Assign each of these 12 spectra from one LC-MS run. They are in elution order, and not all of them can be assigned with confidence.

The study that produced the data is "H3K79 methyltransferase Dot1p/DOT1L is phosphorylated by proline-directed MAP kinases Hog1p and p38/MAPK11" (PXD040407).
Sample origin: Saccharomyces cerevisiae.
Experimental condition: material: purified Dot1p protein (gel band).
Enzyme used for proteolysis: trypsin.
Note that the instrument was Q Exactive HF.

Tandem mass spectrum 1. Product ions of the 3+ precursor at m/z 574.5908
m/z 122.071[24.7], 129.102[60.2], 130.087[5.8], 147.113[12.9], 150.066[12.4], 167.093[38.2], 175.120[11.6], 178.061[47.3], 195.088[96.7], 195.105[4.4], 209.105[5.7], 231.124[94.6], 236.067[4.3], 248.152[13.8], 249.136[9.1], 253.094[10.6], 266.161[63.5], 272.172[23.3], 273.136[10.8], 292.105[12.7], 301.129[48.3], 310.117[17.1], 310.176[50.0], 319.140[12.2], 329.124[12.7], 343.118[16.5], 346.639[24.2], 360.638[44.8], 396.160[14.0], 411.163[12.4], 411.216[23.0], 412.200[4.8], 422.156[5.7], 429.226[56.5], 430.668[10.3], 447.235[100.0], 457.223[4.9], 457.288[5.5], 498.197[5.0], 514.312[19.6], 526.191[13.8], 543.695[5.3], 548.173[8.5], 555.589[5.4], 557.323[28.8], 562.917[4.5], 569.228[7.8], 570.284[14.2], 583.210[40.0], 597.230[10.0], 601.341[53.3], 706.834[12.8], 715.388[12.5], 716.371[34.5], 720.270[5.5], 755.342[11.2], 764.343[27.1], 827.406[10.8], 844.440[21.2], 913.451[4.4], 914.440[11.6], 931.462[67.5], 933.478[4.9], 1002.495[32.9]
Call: GHDSADHASQN(deam)SGGKPR
How sure: fairly high
Other possibilities: GHDSADHASQ(deam)NSGGKPR [very low]
Labelled peaks for the first candidate:
  175.120 y1
  272.172 y2
  457.288 y4
  514.312 y5
  601.341 y6
  716.371 y7
  844.440 y8
  931.462 y9
  1002.495 y10
  570.284 y11^2
  706.834 y14^2
  764.343 y15^2
  555.589 y16^3
  195.088 b2
  310.117 b3
  583.210 b6
  292.105 b6^2
  720.270 b7
  360.638 b7^2
  396.160 b8^2
  827.406 y8-NH3
  913.451 y9-H2O
  914.440 y9-NH3
  457.223 y9-H2O^2
  755.342 y15-H2O^2
  430.668 b9-H2O^2
  167.093 a2
  209.105 int. HA
  253.094 int. HD
  411.163 int. HDSA

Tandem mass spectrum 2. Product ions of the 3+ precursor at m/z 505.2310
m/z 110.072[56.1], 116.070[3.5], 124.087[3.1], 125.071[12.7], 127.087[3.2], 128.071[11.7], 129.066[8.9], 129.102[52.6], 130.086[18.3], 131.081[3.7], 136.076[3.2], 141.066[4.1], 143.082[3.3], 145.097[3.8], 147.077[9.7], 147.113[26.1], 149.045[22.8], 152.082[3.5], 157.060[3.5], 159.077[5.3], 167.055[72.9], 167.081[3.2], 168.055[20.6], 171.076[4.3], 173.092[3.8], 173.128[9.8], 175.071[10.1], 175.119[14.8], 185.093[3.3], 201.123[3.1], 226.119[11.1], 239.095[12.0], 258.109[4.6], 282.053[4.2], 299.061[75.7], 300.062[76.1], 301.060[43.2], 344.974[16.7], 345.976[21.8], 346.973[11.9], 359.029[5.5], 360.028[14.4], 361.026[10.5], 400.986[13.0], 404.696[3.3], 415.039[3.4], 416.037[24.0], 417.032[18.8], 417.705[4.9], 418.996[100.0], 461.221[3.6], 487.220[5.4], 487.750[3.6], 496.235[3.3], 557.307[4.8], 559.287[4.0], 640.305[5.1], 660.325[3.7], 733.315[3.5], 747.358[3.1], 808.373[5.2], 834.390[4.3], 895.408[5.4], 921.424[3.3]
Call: SSTASASSSSTSTSHK at M+1
How sure: fairly high
Other possibilities: -
Labelled peaks:
  147.113 y1
  559.287 y5
  660.325 y6
  747.358 y7
  834.390 y8
  417.705 y8^2
  921.424 y9
  461.221 y9^2
  175.071 b2
  129.102 y1-H2O
  130.086 y1-NH3
  157.060 b2-H2O
  258.109 b3-H2O
  487.220 b6-H2O
  147.077 a2
  110.072 imm(H)

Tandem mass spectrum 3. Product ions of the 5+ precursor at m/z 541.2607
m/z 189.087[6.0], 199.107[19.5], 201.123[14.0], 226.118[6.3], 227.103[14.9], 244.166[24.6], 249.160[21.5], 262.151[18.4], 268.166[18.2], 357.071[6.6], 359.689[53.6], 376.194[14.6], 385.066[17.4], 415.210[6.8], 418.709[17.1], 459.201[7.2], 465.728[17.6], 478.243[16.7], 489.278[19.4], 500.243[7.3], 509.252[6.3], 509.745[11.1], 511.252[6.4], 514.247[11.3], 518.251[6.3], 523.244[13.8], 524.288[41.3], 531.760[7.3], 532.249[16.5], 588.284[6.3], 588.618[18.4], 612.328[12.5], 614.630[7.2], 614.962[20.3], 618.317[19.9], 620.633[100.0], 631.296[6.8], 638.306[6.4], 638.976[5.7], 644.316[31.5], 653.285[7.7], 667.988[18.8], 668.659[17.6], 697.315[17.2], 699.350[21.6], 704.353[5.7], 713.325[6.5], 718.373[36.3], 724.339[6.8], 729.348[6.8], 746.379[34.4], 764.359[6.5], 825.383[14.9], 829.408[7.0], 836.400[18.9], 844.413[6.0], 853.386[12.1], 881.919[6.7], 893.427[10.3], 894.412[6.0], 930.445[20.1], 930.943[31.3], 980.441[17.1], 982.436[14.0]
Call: GISGSNNAAAPSSRPGQDQAHSHQTAR
How sure: fairly high
Other possibilities: -
Labelled peaks:
  612.328 y5
  699.350 y6
  836.400 y7
  418.709 y7^2
  518.251 y9^2
  881.919 y16^2
  588.284 y16^3
  930.445 y17^2
  620.633 y17^3
  644.316 y18^3
  667.988 y19^3
  668.659 b21^3
  509.252 y9-H2O^2
  509.745 y9-NH3^2
  631.296 y11-NH3^2
  829.408 y15-H2O^2
  825.383 b10-H2O
  930.943 y17^2+i

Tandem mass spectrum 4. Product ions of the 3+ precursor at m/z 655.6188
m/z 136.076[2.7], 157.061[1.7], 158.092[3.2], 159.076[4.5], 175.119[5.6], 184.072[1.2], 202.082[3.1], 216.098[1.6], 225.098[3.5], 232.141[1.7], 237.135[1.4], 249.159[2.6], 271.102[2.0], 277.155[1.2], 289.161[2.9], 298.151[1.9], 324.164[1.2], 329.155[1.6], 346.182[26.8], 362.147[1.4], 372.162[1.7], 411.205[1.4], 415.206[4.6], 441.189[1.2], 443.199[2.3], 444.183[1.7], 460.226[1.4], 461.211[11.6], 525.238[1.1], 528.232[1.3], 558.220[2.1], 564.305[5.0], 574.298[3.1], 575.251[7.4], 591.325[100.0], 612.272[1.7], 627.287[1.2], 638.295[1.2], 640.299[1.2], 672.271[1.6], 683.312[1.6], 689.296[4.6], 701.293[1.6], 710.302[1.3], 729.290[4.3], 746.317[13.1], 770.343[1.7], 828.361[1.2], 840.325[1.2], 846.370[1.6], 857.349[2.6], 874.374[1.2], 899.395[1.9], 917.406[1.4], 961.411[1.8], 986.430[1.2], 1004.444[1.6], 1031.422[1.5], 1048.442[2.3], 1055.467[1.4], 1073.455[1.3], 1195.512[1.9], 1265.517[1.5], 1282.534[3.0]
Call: ASNSSVHSFSSQGNNN(deam)GGGR
How sure: fairly high
Other possibilities: -
Labelled peaks:
  175.119 y1
  232.141 y2
  289.161 y3
  346.182 y4
  461.211 y5
  575.251 y6
  689.296 y7
  746.317 y8
  874.374 y9
  961.411 y10
  1048.442 y11
  1195.512 y12
  1282.534 y13
  710.302 y14^2
  159.076 b2
  683.312 b7
  770.343 b8
  917.406 b9
  1004.444 b10
  158.092 y1-NH3
  329.155 y4-NH3
  444.183 y5-NH3
  558.220 y6-NH3
  672.271 y7-NH3
  729.290 y8-NH3
  857.349 y9-NH3
  1031.422 y11-NH3
  1265.517 y13-NH3
  701.293 y14-H2O^2
  899.395 b9-H2O
  986.430 b10-H2O
  1073.455 b11-H2O
  184.072 int. SN-H2O
  202.082 int. SN
  216.098 int. SQ
  225.098 int. HS
  237.135 int. VH
  324.164 int. SVH

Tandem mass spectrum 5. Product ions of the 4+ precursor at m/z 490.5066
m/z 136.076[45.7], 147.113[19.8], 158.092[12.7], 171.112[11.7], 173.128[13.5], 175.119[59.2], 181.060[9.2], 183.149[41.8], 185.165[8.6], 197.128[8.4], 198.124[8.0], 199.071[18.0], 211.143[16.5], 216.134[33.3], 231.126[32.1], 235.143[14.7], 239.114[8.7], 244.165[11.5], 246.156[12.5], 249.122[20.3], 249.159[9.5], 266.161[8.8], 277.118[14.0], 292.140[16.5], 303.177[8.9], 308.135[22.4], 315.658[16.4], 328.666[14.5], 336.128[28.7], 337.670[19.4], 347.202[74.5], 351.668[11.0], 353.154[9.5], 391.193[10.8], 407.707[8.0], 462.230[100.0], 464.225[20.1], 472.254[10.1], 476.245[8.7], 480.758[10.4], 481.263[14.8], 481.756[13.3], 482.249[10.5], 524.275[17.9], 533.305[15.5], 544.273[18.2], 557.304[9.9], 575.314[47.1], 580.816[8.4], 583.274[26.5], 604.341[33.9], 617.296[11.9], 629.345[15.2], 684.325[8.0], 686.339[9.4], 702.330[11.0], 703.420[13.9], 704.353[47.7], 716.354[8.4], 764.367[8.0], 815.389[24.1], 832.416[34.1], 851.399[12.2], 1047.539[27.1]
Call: TN(-nh3)HKHTPISKQEIDTAR
How sure: medium
Other possibilities: -
Labelled peaks:
  175.119 y1
  246.156 y2
  347.202 y3
  462.230 y4
  575.314 y5
  704.353 y6
  832.416 y7
  480.758 y8^2
  1047.539 y9
  524.275 y9^2
  580.816 y10^2
  629.345 y11^2
  199.071 b2
  336.128 b3
  464.225 b4
  702.330 b6
  351.668 b6^2
  158.092 y1-NH3
  557.304 y5-H2O
  686.339 y6-H2O
  815.389 y7-NH3
  407.707 y7-H2O^2
  181.060 b2-H2O
  583.274 b5-H2O
  292.140 b5-H2O^2
  684.325 b6-H2O
  391.193 b7-H2O^2
  308.135 a3
  183.149 int. PI-CO
  198.124 int. SK-H2O
  211.143 int. PI
  216.134 int. SK
  239.114 int. HT
  266.161 int. HK

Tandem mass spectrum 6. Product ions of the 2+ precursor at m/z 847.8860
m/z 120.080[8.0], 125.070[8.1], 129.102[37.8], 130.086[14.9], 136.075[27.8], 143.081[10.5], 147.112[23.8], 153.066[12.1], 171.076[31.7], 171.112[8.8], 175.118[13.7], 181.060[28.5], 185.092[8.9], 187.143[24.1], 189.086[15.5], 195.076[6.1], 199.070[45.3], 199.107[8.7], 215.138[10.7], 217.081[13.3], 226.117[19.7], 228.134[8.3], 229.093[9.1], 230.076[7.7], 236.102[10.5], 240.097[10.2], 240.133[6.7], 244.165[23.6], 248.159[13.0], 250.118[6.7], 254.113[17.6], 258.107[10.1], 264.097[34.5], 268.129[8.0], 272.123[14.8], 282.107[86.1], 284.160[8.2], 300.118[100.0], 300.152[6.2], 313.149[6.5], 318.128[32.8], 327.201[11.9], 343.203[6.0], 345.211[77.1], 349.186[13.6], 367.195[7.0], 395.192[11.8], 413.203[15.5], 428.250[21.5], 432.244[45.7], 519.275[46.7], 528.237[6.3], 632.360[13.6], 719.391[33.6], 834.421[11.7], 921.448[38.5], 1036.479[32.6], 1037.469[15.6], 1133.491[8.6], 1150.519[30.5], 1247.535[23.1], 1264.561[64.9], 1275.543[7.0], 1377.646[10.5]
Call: (ac)-SSTINNDSDSLSSPTK
How sure: fairly high
Other possibilities: -
Labelled peaks:
  147.112 y1
  248.159 y2
  345.211 y3
  432.244 y4
  519.275 y5
  632.360 y6
  719.391 y7
  834.421 y8
  921.448 y9
  1036.479 y10
  1150.519 y11
  1264.561 y12
  1377.646 y13
  217.081 b2
  318.128 b3
  129.102 y1-H2O
  130.086 y1-NH3
  327.201 y3-H2O
  1133.491 y11-NH3
  1247.535 y12-NH3
  199.070 b2-H2O
  300.118 b3-H2O
  413.203 b4-H2O
  189.086 a2
  171.112 int. PT-CO
  185.092 int. SP
  187.143 int. TI-CO
  199.107 int. PT
  215.138 int. TI
  228.134 int. IN
  229.093 int. NN
  230.076 int. ND
  254.113 int. SSP-H2O
  272.123 int. SSP

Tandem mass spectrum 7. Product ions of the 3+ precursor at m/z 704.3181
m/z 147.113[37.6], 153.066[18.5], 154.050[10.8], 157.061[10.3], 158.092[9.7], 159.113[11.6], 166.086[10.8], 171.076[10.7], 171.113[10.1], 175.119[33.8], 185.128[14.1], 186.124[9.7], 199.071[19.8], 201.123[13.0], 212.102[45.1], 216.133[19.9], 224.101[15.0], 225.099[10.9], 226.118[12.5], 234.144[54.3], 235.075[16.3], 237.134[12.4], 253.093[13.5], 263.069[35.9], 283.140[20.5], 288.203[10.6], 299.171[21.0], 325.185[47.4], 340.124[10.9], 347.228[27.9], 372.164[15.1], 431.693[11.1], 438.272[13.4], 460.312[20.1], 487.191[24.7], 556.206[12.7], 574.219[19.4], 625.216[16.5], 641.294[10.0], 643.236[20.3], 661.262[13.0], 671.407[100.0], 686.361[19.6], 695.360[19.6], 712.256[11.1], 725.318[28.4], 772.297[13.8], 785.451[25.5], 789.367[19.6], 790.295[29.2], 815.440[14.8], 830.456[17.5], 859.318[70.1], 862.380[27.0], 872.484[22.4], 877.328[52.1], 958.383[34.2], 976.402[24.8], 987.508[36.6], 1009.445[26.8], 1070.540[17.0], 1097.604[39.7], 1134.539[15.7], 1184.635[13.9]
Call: FSHDSSESVM(ox)DSNPNLLSK at M+1
How sure: high
Other possibilities: -
Labelled peaks:
  147.113 y1
  234.144 y2
  347.228 y3
  460.312 y4
  671.407 y6
  785.451 y7
  872.484 y8
  987.508 y9
  1134.539 y10
  372.164 b3
  487.191 b4
  574.219 b5
  661.262 b6
  790.295 b7
  877.328 b8
  976.402 b9
  216.133 y2-H2O
  1070.540 y10-CH4SO
  556.206 b5-H2O
  643.236 b6-H2O
  772.297 b7-H2O
  859.318 b8-H2O
  958.383 b9-H2O
  201.123 int. LS
  212.102 int. NP
  225.099 int. SH
  235.075 int. M(ox)D-CO
  253.093 int. HD
  263.069 int. M(ox)D
  325.185 int. PNL
  340.124 int. SHD
  438.272 int. PNLL

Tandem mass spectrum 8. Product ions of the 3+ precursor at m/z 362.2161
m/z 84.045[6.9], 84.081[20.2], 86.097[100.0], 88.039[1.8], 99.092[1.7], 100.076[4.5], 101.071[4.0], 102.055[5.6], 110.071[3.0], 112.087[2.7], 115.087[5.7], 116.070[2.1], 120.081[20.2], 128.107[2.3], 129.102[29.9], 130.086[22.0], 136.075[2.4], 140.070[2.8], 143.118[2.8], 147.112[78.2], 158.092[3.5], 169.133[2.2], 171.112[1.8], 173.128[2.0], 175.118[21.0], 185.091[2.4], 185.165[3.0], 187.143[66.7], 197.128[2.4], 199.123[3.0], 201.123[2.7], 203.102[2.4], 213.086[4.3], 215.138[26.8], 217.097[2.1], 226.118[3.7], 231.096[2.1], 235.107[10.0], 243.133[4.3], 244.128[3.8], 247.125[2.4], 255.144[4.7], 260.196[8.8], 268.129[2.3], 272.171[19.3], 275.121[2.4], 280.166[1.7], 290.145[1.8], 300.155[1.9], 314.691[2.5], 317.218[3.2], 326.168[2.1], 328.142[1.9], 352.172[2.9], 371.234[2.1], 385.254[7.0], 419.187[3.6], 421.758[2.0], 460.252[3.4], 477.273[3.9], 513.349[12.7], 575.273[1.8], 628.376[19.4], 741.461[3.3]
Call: LETIDKIPR
How sure: high
Other possibilities: -
Labelled peaks:
  175.118 y1
  272.171 y2
  385.254 y3
  513.349 y4
  628.376 y5
  314.691 y5^2
  741.461 y6
  371.234 y6^2
  421.758 y7^2
  243.133 b2
  158.092 y1-NH3
  255.144 y2-NH3
  477.273 y8-H2O^2
  326.168 b3-H2O
  215.138 a2
  84.045 imm(E-H2O)
  84.081 imm(K-NH3)
  86.097 imm(L/I)
  88.039 imm(D)
  102.055 imm(E)
  112.087 imm(R-NH3)

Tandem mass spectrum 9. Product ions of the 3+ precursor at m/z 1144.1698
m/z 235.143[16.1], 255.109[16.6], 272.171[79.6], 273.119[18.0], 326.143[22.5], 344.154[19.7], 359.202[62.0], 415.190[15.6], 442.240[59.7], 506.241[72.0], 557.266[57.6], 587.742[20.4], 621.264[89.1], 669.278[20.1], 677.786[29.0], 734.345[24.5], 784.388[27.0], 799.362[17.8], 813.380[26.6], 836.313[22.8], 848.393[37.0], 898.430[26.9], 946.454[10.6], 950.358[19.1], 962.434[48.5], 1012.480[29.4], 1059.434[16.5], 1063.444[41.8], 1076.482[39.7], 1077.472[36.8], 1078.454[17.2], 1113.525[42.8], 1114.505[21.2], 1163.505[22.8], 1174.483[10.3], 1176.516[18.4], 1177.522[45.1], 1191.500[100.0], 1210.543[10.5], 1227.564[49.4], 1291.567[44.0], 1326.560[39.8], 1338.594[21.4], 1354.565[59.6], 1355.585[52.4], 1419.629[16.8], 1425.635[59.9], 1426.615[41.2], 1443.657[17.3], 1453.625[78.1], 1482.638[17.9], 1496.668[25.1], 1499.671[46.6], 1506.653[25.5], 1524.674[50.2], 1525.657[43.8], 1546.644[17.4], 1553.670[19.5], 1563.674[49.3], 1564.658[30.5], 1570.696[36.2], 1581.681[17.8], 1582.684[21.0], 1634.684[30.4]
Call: YNDN(deam)GRDNLQYVAGSQAGSQNTNNNIDM(ox)SPR
How sure: medium
Other possibilities: YN(deam)DNGRDNLQYVAGSQAGSQNTNNNIDM(ox)SPR [very low]
Labelled peaks for the first candidate:
  272.171 y2
  359.202 y3
  506.241 y4
  621.264 y5
  734.345 y6
  848.393 y7
  962.434 y8
  1076.482 y9
  1177.522 y10
  1291.567 y11
  1419.629 y12
  1506.653 y13
  1563.674 y14
  836.313 b7
  950.358 b8
  1063.444 b9
  1191.500 b10
  1354.565 b11
  677.786 b11^2
  1453.625 b12
  1524.674 b13
  1581.681 b14
  442.240 y4-CH4SO
  557.266 y5-CH4SO
  784.388 y7-CH4SO
  898.430 y8-CH4SO
  1012.480 y9-CH4SO
  1113.525 y10-CH4SO
  1227.564 y11-CH4SO
  1499.671 y14-CH4SO
  1546.644 y14-NH3
  1174.483 b10-NH3
  587.742 b10-NH3^2
  669.278 b11-NH3^2
  1564.658 b14-NH3
  1163.505 a10
  1326.560 a11
  1425.635 a12
  1496.668 a13
  255.109 int. GSQ-H2O
  273.119 int. GSQ
  326.143 int. QNT-H2O
  344.154 int. QNT
  1582.684 b14+i

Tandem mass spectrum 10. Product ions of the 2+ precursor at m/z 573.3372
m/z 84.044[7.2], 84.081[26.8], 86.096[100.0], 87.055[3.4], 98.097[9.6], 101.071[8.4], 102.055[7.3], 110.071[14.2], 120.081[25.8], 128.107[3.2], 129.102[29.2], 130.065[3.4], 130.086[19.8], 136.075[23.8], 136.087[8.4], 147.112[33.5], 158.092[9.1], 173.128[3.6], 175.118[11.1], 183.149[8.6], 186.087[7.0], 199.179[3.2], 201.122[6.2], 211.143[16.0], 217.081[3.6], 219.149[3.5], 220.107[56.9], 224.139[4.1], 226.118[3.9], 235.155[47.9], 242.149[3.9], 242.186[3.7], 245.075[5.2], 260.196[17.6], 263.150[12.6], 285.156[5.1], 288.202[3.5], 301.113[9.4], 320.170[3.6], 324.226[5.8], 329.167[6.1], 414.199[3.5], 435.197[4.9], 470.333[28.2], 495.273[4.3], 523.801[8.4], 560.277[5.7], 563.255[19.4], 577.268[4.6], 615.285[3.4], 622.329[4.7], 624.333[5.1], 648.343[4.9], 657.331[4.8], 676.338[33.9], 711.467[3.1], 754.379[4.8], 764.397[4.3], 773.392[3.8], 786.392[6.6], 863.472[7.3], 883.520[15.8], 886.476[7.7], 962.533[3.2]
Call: (+26)-VHGDQLPLIK
How sure: medium
Other possibilities: -
Labelled peaks:
  147.112 y1
  260.196 y2
  470.333 y4
  711.467 y6
  883.520 y8
  263.150 b2
  320.170 b3
  435.197 b4
  563.255 b5
  676.338 b6
  773.392 b7
  886.476 b8
  129.102 y1-H2O
  130.086 y1-NH3
  242.186 y2-H2O
  98.097 a1
  235.155 a2
  648.343 a6
  183.149 int. LP-CO
  211.143 int. LP
  242.149 int. QL
  301.113 int. GDQ
  324.226 int. LPL
  414.199 int. GDQL
  84.044 imm(Q-NH3)
  84.081 imm(K-NH3)
  86.096 imm(L/I)
  101.071 imm(Q)
  110.071 imm(H)

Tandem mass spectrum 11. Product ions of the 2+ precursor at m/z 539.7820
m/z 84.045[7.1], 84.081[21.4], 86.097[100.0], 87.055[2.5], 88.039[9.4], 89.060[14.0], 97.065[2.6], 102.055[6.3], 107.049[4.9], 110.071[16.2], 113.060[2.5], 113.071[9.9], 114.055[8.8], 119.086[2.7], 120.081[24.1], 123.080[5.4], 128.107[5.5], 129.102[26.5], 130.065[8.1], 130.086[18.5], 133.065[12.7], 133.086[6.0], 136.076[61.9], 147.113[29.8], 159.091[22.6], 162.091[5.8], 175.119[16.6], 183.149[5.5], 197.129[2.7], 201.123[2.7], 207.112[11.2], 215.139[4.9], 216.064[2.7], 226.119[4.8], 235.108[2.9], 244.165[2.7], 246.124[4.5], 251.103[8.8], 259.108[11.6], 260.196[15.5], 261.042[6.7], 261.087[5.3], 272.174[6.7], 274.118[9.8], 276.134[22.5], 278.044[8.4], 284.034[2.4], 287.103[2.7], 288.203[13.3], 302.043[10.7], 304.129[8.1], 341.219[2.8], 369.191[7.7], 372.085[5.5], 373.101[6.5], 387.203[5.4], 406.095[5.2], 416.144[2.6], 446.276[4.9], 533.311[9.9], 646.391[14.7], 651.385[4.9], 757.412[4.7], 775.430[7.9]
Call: (+26)-NYELSWIK
How sure: medium
Other possibilities: -
Labelled peaks:
  147.113 y1
  260.196 y2
  446.276 y3
  533.311 y4
  646.391 y5
  775.430 y6
  304.129 b2
  129.102 y1-H2O
  130.086 y1-NH3
  287.103 b2-NH3
  416.144 b3-NH3
  113.071 a1
  276.134 a2
  201.123 int. LS
  246.124 int. SW-CO
  274.118 int. SW
  369.191 int. LSW-H2O
  387.203 int. LSW
  84.045 imm(E-H2O)
  84.081 imm(K-NH3)
  86.097 imm(L/I)
  87.055 imm(N)
  102.055 imm(E)
  136.076 imm(Y)
  159.091 imm(W)

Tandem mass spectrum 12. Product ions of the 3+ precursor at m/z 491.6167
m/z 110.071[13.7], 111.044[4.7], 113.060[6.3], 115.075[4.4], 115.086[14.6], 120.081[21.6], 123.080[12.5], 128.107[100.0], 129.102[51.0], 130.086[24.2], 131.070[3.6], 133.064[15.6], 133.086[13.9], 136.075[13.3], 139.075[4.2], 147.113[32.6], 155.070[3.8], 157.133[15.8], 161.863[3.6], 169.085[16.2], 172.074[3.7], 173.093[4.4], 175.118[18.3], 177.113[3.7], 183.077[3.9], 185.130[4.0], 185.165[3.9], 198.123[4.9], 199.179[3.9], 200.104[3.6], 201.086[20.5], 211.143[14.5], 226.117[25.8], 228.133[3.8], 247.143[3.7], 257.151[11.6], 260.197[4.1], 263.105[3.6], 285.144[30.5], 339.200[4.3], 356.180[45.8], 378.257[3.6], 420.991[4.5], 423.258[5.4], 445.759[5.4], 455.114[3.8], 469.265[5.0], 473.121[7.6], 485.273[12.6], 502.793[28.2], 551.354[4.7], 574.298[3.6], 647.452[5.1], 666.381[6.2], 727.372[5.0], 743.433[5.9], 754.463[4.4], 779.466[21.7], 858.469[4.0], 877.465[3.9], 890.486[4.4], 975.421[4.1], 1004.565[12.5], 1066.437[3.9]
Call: (ac)-IEAIPQIDKYLK
How sure: fairly high
Other possibilities: -
Labelled peaks:
  147.113 y1
  260.197 y2
  423.258 y3
  551.354 y4
  666.381 y5
  779.466 y6
  1004.565 y8
  502.793 y8^2
  285.144 b2
  356.180 b3
  469.265 b4
  129.102 y1-H2O
  130.086 y1-NH3
  890.486 y7-NH3
  445.759 y7-NH3^2
  128.107 a1
  257.151 a2
  173.093 int. EA-CO
  183.077 int. EA-H2O
  198.123 int. PQ-CO
  201.086 int. EA
  211.143 int. IP
  226.117 int. PQ
  339.200 int. IPQ
  485.273 int. QIDK
  136.075 imm(Y)